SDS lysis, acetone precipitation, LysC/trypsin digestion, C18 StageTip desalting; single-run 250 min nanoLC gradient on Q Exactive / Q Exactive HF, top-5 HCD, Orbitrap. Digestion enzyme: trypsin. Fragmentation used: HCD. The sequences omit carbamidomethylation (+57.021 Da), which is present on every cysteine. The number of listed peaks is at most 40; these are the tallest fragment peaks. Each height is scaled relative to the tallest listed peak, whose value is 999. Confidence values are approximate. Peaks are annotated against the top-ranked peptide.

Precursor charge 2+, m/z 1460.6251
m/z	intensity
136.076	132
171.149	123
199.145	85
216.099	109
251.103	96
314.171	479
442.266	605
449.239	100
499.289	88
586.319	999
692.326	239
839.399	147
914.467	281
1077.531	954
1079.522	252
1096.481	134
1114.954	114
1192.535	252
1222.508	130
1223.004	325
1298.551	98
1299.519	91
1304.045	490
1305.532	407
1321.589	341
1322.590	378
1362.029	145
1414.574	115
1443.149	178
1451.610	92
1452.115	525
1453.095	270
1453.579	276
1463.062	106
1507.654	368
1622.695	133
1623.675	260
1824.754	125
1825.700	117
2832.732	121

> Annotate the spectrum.
442.266 is y4, 499.289 is y5, 586.319 is y6, 914.467 is y9, 1077.531 is y10, 1321.589 is y12, 1507.654 is y14, 1622.695 is y15, 1824.754 is y17, 1114.954 is y20 2+, 1222.508 is y22 2+, 1304.045 is y23 2+, 199.145 is b2, 314.171 is b3, 692.326 is b6, 839.399 is b7, 1096.481 is b9, 1298.551 is b11, 1825.700 is b16-H2O, 171.149 is a2, 1451.610 is precursor-H2O 2+, 1452.115 is precursor-NH3 2+, 216.099 is internal SQ, 251.103 is internal YS, 136.076 is imm(Y), 1223.004 is y22 2+ iso1, 1322.590 is y12 iso1

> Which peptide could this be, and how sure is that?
{"VVDYSQFQESDDADEDYGRDSGPPTK": "confident, 99%"}

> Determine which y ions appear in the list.
y4, y5, y6, y9, y10, y12, y14, y15, y17, y20, y22 and y23.

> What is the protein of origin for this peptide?
Nuclear ubiquitous casein and cyclin-dependent kinase substrate 1 (NUCKS1, Q9H1E3), residues 10 to 35.